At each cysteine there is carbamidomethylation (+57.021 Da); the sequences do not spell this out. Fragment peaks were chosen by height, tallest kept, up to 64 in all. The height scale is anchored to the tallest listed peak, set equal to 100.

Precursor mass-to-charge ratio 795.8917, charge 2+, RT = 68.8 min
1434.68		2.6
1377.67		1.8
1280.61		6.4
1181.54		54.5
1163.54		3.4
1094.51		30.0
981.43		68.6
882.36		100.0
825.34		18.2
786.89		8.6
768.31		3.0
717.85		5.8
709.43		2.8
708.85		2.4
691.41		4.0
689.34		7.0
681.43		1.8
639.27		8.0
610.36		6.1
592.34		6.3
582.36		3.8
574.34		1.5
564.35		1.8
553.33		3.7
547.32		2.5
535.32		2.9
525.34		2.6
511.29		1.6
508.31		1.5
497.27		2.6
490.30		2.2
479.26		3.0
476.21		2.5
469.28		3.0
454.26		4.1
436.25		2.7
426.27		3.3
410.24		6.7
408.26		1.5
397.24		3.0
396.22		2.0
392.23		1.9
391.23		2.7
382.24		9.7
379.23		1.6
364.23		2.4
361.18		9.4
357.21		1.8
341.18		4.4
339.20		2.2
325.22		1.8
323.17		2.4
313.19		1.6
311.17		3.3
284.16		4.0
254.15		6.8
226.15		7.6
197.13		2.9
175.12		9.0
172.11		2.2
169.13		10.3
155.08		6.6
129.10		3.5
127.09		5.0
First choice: GVGPVSLVGGEYDADR
Confidence in the match: 99%
Mods: none; Formula: C68H107N19O25; Precursor error: +0.2 ppm; Matched intensity: 89%; Precursor neutral mass: 1589.769 Da
Peaks accounted for:
1434.68		2.6 <y14>
1377.67		1.8 <y13>
1280.61		6.4 <y12>
1181.54		54.5 <y11>
1163.54		3.4 <y11-H2O>
1094.51		30.0 <y10>
981.43		68.6 <y9>
882.36		100.0 <y8>
825.34		18.2 <y7>
786.89		8.6 <parent-H2O^2+>
768.31		3.0 <y6>
717.85		5.8 <y14^2+>
709.43		2.8 <b8>
708.85		2.4 <y14-H2O^2+>
691.41		4.0 <b8-H2O>
689.34		7.0 <y13^2+>
681.43		1.8 <a8>
639.27		8.0 <y5>
610.36		6.1 <b7>
592.34		6.3 <b7-H2O>
582.36		3.8 <a7>
574.34		1.5 <?>
564.35		1.8 <?>
553.33		3.7 <internal PVSLVG>
547.32		2.5 <?>
535.32		2.9 <?>
525.34		2.6 <?>
511.29		1.6 <?>
508.31		1.5 <?>
497.27		2.6 <b6>
490.30		2.2 <?>
479.26		3.0 <b6-H2O>
476.21		2.5 <y4>
469.28		3.0 <a6>
454.26		4.1 <?>
436.25		2.7 <?>
426.27		3.3 <?>
410.24		6.7 <b5>
408.26		1.5 <?>
397.24		3.0 <internal PVSL>
396.22		2.0 <?>
392.23		1.9 <b5-H2O>
391.23		2.7 <?>
382.24		9.7 <a5>
379.23		1.6 <?>
364.23		2.4 <?>
361.18		9.4 <y3>
357.21		1.8 <internal SLVG>
341.18		4.4 <internal GPVS>
339.20		2.2 <?>
325.22		1.8 <?>
323.17		2.4 <?>
313.19		1.6 <?>
311.17		3.3 <b4>
284.16		4.0 <internal PVS>
254.15		6.8 <internal VGP>
226.15		7.6 <?>
197.13		2.9 <internal PV>
175.12		9.0 <y1>
172.11		2.2 <?>
169.13		10.3 <internal PV-CO>
155.08		6.6 <internal GP>
129.10		3.5 <a2>
127.09		5.0 <internal GP-CO>

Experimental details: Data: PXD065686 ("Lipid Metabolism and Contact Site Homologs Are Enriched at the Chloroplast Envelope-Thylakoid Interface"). Origin (species): Lathyrus oleraceus. Experimental condition: material: chloroplast membrane fraction; extract: sucrose gradient membrane fraction, in-gel tryptic digest. Digested with trypsin. The instrument in this experiment was Orbitrap Eclipse.